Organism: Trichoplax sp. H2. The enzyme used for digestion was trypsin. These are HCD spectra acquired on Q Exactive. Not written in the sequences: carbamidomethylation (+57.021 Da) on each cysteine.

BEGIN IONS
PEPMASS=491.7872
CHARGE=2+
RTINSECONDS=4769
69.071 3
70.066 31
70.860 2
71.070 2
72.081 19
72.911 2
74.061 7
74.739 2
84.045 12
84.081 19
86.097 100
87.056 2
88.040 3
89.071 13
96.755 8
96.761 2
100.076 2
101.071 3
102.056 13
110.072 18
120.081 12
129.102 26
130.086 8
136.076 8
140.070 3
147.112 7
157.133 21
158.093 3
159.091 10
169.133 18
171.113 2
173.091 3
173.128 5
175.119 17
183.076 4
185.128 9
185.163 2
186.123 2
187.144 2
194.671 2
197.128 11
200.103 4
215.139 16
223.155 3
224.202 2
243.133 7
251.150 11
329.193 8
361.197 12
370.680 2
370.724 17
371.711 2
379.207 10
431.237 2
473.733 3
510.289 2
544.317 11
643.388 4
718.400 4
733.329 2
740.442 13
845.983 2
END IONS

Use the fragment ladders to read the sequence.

With a charge of 2+, the precursor at m/z 491.7872 amounts to 981.560 Da as a neutral molecule.

Reading from the C-terminal end, the y series starts at water plus a proton (19.018):
y1 175.119: +156.101 = R
y3 431.237: +256.118 = a mass that would fit Q + Q
y4 544.317: +113.080 = L/I
y5 643.388: +99.071 = V
y6 740.442: +97.054 = P
How far from the last y ion to MH+? 242.13 = a gap, perhaps E + L/I, or K + N

That gives [242.13 Da]PVL[256.118 Da]R; these steps do not settle the rest. Read L as L or I.

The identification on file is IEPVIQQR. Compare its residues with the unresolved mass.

242.13 = IE (calculated 242.127)
256.118 = QQ (calculated 256.117)
Peptide mass: 981.561 Da (calculated).

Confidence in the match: confident, 99%
Ion assignments:
immonium P 70.07
immonium P iso1 71.07
immonium V 72.08
immonium E-H2O 84.05
immonium L/I 86.10
immonium Q 101.07
immonium E 102.06
y(1)-NH3 158.09
int(PV-CO) 169.13
y(1) 175.12
int(PV) 197.13
a(2) 215.14
b(2) 243.13
y(6)++ 370.72
y(3) 431.24
y(4) 544.32
y(5) 643.39
y(6) 740.44